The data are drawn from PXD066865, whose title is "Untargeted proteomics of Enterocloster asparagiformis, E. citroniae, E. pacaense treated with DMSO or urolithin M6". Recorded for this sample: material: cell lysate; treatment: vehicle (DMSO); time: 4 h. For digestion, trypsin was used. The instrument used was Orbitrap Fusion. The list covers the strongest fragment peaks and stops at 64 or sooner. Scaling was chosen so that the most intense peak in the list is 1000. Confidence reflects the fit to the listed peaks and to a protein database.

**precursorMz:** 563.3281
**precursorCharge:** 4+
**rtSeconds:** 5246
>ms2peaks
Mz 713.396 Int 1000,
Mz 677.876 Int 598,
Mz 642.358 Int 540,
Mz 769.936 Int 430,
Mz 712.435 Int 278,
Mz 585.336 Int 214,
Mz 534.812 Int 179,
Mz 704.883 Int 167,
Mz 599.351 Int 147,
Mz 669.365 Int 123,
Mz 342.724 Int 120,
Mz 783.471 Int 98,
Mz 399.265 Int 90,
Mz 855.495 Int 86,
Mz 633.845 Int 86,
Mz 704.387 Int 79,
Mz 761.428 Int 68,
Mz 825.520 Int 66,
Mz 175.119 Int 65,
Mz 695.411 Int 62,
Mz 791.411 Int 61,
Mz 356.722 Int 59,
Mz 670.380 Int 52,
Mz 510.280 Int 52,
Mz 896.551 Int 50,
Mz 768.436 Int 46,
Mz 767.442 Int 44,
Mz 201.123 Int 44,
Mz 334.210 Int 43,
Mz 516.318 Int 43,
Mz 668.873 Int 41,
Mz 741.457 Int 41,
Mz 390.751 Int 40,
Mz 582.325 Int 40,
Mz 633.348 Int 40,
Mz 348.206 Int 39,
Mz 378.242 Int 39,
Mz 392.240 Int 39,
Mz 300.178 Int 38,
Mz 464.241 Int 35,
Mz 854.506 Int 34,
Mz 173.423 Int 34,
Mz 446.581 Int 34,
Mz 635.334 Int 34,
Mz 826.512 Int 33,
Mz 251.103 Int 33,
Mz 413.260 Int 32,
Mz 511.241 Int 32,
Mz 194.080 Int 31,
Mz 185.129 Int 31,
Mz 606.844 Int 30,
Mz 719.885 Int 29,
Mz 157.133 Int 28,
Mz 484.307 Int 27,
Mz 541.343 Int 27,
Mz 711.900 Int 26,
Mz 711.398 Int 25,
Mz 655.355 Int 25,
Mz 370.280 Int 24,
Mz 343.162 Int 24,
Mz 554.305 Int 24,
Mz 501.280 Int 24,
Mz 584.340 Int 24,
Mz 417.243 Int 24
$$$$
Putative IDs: {"KKLNDILAANTGRPIEVIER": "99%"}
Calculated monoisotopic mass: 2249.2856 Da | Mass error: -1.0 ppm | Matched intensity: 77% | Bond coverage: 12 of 19 | Stretches of unproven order: K1-L3, N4-D5, G12-R13, P14-E16, I18-E19
Assigned peaks:
ion	m/z
y(1)	175.119
y(3)	417.243
y(4)	516.318
y(7)	855.495
y(9)++	534.812
y(10)++	585.336
y(11)++	642.358
y(12)++	677.876
y(13)++	713.396
y(14)++	769.936
b(3)	370.280
b(5)	599.351
b(5)++	300.178
b(6)	712.435
b(6)++	356.722
b(7)	825.520
b(7)++	413.260
b(8)	896.551
y(11)-H2O++	633.348
y(11)-NH3++	633.845
y(12)-H2O++	668.873
y(12)-NH3++	669.365
y(13)-H2O++	704.387
y(13)-NH3++	704.883
y(14)-NH3++	761.428
b(5)-NH3	582.325
b(6)-NH3	695.411
b(6)-NH3++	348.206
int. LA-CO	157.133
int. LA	185.129
int. LND	343.162